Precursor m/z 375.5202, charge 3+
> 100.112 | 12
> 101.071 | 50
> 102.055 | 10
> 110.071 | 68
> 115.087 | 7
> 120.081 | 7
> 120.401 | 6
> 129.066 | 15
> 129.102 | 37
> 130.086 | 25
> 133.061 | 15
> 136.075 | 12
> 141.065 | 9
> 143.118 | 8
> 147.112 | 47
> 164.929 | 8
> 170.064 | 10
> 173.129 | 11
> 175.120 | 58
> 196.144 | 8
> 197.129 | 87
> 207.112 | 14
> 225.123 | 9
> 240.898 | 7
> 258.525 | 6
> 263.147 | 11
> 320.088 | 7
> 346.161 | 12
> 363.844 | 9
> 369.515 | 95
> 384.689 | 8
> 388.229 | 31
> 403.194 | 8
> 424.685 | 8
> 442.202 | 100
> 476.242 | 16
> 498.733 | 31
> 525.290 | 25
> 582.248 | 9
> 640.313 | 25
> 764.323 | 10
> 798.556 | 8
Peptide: QLDQDHNVR
Certainty: 0.99
Other candidates: none found
Calculated mass: 1123.5370 Da
Protein match: Remodeling and spacing factor 1 (Rsf1, E9PWW9)
Measured neutral mass: 1123.539 Da
Specificity: one end was not made by the enzyme
Peak assignments:
101.071,a1
110.071,imm. H
175.120,y1
225.123,b2-NH3
263.147,y4++
369.515,p-H2O+++
384.689,y6++
388.229,y3
442.202,y7++
525.290,y4
582.248,b5-H2O
640.313,y5

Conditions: Sample species: Mus musculus. Experimental condition: material: brain. For digestion, trypsin was used. MS used: Q Exactive.